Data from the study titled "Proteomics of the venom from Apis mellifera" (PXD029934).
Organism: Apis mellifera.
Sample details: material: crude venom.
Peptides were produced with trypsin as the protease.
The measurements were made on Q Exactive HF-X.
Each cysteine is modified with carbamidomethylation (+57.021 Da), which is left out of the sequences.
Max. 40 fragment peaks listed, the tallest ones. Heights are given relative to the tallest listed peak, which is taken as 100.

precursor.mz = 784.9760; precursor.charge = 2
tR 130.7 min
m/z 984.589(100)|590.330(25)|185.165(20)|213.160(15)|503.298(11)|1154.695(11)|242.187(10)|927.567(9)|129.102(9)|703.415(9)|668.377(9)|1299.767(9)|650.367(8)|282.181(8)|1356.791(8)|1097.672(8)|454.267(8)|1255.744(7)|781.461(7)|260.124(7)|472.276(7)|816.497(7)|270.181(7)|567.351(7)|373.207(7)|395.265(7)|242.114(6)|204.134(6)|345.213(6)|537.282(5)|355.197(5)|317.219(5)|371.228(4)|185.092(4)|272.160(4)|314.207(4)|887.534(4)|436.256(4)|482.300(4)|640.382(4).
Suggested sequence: no confident match
Neutral mass: 1567.937 Da